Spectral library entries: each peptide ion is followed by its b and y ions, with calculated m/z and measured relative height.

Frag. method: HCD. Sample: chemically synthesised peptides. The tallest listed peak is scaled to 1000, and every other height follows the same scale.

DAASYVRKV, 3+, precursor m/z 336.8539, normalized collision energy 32
118.09|407 y1
187.07|250 b2
201.64|38 y3++
246.18|165 y2
251.18|83 y4++
332.71|271 y5++
376.23|247 y6++
402.28|396 y3
411.75|166 y7++
501.35|1000 y4
664.41|631 y5
751.45|497 y6
822.48|124 y7

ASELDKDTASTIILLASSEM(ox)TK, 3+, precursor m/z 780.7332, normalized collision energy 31
147.11|156 y1
159.08|73 b2
248.16|110 y2
288.12|94 b3
395.20|191 y3
401.20|59 b4
466.22|89 b9++
509.74|35 b10++
516.23|70 b5
524.24|159 y4
560.26|149 b11++
611.27|345 y5
616.80|258 b12++
644.33|75 b6
673.35|314 b13++
698.30|676 y6
729.89|57 b14++
759.35|87 b7
769.34|1000 y7
860.40|74 b8
882.42|637 y8
908.98|55 b18++
973.50|36 b19++
995.51|306 y9
1018.47|70 b10
1108.59|126 y10
1119.52|321 b11
1232.60|371 b12
1345.68|127 b13
1458.77|28 b14

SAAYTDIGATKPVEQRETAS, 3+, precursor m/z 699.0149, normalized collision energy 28
159.08|820 b2
230.11|553 b3
393.18|64 b4
494.22|42 b5
508.75|91 y9++
563.28|21 y5
572.80|38 y10++
609.25|46 b6
623.33|60 y11++
658.84|60 y12++
687.35|587 y13++
691.34|109 y6
722.34|46 b7
743.90|432 y14++
801.41|443 y15++
820.38|88 y7
851.93|1000 y16++
919.45|40 y8
933.47|647 y17++
959.98|68 b18++
968.98|707 y18++
1004.50|32 y19++
1016.50|888 y9
1144.60|93 y10
1245.64|95 y11
1316.68|32 y12
1373.70|94 y13